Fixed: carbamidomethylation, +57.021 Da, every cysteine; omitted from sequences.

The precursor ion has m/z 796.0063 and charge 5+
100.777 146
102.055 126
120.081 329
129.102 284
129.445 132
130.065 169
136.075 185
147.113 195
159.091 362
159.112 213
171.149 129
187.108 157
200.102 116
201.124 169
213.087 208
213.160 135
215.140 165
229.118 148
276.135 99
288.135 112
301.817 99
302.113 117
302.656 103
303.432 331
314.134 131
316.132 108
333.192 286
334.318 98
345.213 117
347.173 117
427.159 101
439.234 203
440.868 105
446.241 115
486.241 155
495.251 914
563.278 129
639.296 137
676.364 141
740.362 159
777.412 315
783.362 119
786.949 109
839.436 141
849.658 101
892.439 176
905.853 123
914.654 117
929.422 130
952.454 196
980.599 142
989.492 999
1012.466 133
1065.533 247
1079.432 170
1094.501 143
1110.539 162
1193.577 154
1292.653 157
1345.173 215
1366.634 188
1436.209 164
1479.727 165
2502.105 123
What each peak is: 147.113 (y(1) +K), 333.192 (y(2) +W), 563.278 (y(4) +TE), 676.364 (y(5) +I), 777.412 (y(6) +T), 892.439 (y(7) +D), 989.492 (y(8) +P), 495.251 (y(8)^2+), 439.234 (b(3) +KYF), 952.454 (b(7)), 1065.533 (b(8) +I), 1366.634 (b(10) +WD), 1479.727 (b(11) +L), 740.362 (b(11)^2+), 839.436 (b(13)^2+ +VV), 129.102 (y(1)-18), 486.241 (y(8)-18^2+), 1436.209 (b(25)-17^2+), 159.112 (internal VS-28), 187.108 (internal VS), 201.124 (internal VT), 213.087 (internal PD), 213.160 (internal LV), 215.140 (internal TI), 229.118 (internal DL), 288.135 (internal TW), 302.113 (internal WD), 314.134 (internal PDT), 102.055 (Imm-E), 120.081 (Imm-F), 136.075 (Imm-Y), 159.091 (Imm-W)
Possible identities:
* KYFPETWIWDLVVVSSSGVHEVEVTVPDTITEWK (prob. 90%)
Monoisotopic mass: 3974.9982 Da | Precursor error: -0.8 ppm | Bonds covered: 13 of 33 | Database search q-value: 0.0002 | Protein: Alpha-2-macroglobulin (A2M, Q7SIH1) | Protein positions: 735-768 | Neutral mass: 3974.995 Da | Stretches of unproven order: K1-F3, P4-W7, W9-D10, V14-V26, T31-E32

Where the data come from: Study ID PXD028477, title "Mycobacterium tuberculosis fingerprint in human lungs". The study covers Homo sapiens and Mycobacterium tuberculosis H37Rv. Sample conditions: material: exhaled breath condensate; extract: total protein, trypsin digest. Enzyme used for proteolysis: trypsin. These spectra were measured on Q Exactive HF-X.